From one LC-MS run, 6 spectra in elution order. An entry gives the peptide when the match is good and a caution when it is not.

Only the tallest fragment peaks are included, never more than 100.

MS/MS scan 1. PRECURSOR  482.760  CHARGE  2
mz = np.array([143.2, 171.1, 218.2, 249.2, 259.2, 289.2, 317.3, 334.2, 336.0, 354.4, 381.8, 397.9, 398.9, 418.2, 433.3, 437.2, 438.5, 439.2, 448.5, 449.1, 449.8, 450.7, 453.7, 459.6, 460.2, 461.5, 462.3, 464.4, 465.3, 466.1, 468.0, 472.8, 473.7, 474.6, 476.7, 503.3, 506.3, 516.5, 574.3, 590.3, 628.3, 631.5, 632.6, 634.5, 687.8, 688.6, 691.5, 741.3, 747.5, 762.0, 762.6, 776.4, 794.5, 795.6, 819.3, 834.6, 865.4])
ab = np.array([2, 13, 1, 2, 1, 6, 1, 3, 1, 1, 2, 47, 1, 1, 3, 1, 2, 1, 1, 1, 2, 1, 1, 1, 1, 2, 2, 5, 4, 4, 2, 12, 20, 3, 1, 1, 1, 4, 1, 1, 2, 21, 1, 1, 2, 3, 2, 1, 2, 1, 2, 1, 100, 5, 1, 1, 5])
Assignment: VAYN(deam)GLQAK, 0.98
Fragment ions: 143.2 a2, 171.1 b2, 334.2 b3, 397.9 y7++, 433.3 y8++, 473.7 parent-H2O++, 516.5 y5, 631.5 y6, 632.6 y6 13C, 747.5 b7, 794.5 y7, 795.6 y7 13C, 865.4 y8

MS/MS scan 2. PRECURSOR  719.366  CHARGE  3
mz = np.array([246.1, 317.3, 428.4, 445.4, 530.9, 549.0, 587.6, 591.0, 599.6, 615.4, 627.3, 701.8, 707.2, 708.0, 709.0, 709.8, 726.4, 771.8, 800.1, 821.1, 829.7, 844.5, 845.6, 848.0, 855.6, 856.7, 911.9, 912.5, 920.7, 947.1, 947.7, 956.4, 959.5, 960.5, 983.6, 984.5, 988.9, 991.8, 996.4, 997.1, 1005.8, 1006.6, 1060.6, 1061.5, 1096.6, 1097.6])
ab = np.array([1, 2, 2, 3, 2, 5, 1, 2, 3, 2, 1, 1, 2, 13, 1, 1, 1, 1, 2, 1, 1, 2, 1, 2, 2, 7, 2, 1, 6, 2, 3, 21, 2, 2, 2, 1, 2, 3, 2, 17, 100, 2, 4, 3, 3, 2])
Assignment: QIEGAQVEQITDNN(deam)GLQAVK, 0.80 / QIEGAQVEQITDN(deam)NGLQAVK, 0.15
Fragment ions (best match): 317.3 y3, 445.4 y4, 549.0 b10++, 599.6 b11++, 800.1 b15++, 855.6 b8, 920.7 b17++, 956.4 b18++, 983.6 b9, 984.5 b9 13C, 1005.8 b19++, 1060.6 y10, 1096.6 b10, 1097.6 b10 13C

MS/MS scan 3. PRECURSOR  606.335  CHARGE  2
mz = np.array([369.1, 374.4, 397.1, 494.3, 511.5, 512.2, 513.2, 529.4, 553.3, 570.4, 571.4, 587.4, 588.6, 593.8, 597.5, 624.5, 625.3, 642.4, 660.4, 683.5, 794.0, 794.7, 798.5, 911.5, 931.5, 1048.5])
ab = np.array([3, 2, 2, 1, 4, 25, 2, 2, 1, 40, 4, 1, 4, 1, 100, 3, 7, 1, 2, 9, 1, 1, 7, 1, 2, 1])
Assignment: QN(deam)GLDIPVNLK, 0.95
Fragment ions: 374.4 y3, 397.1 b4-NH3, 511.5 b5-H2O, 512.2 b5-NH3, 513.2 b5-NH3 13C, 529.4 b5, 570.4 y5, 571.4 y5 13C, 597.5 parent-H2O++, 624.5 b6-H2O, 625.3 b6-NH3, 642.4 b6, 683.5 y6, 798.5 y7

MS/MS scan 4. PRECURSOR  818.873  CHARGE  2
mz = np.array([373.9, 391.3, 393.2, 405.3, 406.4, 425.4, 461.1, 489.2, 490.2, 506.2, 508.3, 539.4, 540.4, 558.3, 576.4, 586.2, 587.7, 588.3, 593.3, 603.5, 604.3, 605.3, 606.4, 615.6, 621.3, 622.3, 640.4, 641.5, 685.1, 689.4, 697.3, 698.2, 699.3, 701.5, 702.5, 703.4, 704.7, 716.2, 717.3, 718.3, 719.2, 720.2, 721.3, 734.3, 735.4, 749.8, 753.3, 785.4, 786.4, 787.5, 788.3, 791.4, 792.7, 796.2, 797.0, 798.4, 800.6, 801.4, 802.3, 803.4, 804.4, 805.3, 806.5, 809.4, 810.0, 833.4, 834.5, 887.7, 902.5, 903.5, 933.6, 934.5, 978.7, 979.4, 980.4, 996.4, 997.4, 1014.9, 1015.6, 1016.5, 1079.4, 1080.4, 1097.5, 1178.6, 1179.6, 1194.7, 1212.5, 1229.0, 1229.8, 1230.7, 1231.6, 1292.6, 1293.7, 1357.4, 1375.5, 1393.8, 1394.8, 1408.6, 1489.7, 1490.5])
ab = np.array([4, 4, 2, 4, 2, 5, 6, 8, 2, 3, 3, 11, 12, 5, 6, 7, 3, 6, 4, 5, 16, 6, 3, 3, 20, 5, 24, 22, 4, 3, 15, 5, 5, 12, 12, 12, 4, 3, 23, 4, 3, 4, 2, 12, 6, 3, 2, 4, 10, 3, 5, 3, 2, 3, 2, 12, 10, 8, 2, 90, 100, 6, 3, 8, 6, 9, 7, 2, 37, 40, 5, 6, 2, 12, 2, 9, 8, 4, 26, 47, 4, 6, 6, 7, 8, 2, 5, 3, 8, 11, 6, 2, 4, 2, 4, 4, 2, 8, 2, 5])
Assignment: LDDNYLVYTN(deam)YDK, 0.85 / LDDN(deam)YLVYTNYDK, 0.10
Fragment ions (best match): 425.4 y3, 540.4 y4, 593.3 a5, 604.3 b5-NH3, 605.3 b5-NH3 13C, 621.3 b5, 622.3 b5 13C, 717.3 b6-NH3, 718.3 b6-NH3 13C, 734.3 b6, 735.4 b6 13C, 786.4 y6-H2O, 804.4 y6, 805.3 y6 13C, 833.4 b7, 903.5 y7, 979.4 b8-NH3, 980.4 b8-NH3 13C, 996.4 b8, 1016.5 y8, 1080.4 b9-NH3, 1097.5 b9, 1179.6 y9, 1194.7 b10-H2O, 1212.5 b10, 1293.7 y10, 1408.6 y11, 1490.5 b12

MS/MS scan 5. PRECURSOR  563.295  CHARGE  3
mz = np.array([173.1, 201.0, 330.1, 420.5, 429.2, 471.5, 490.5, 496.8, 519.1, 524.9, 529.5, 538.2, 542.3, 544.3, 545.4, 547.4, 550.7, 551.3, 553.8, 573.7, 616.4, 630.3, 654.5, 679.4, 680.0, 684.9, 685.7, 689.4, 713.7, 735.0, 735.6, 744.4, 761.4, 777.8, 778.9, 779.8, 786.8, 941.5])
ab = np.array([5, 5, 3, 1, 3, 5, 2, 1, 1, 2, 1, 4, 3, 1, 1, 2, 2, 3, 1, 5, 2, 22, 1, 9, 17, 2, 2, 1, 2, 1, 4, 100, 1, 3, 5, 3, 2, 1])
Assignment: SLEVIANSLAGFN(deam)HSK, 0.40 / SLEVIAN(deam)SLAGFNHSK, 0.40
Fragment ions (best match): 173.1 a2, 201.0 b2, 330.1 b3, 429.2 b4, 538.2 y10++, 542.3 b5, 573.7 y11++, 630.3 y12++, 680.0 y13++, 744.4 y14++

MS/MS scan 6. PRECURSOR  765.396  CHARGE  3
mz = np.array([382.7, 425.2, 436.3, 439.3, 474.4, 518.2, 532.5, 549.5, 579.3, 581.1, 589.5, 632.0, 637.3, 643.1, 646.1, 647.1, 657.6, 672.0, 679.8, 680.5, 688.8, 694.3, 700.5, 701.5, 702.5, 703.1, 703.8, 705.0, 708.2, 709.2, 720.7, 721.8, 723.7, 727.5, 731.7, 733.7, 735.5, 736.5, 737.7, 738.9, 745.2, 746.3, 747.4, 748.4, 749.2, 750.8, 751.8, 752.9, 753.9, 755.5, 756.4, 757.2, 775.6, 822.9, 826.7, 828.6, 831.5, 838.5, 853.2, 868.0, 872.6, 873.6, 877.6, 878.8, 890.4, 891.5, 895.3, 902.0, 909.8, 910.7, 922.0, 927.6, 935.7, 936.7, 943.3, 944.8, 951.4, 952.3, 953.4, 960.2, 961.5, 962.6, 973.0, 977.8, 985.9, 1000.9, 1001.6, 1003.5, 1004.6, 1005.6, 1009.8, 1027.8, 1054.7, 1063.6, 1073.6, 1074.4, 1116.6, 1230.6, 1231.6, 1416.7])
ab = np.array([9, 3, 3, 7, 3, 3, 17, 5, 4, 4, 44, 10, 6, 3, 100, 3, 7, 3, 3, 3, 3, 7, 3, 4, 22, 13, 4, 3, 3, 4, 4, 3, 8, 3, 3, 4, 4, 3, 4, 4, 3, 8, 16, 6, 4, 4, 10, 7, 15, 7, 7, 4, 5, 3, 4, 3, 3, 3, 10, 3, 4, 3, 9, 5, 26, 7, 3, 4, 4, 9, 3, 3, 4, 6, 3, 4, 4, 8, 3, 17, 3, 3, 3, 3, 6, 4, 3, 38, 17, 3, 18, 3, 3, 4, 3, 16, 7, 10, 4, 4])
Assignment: RADHVNALWNIIDWDVVEK as its M+1 isotope, 0.99
Fragment ions: 382.7 b7++, 474.4 y4, 532.5 b9++, 579.3 b5, 589.5 b10++, 646.1 b11++, 702.5 b12++, 747.4 b7-NH3, 748.4 b7-NH3 13C, 853.2 b14++, 877.6 b8, 878.8 b8 13C, 890.4 y7, 891.5 y7 13C, 910.7 b15++, 960.2 b16++, 1003.5 y8, 1004.6 y8 13C, 1009.8 b17++, 1063.6 b9, 1074.4 b18++, 1116.6 y9, 1230.6 y10, 1231.6 y10 13C, 1416.7 y11

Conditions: The biological material was derived from Bacteroides thetaiotaomicron. Sample details: strain: 3731. Proteins were digested with trypsin. Spectra from LTQ Orbitrap Classic, fragmentation method CID. The fragment scans are low resolution (about ±0.5 m/z).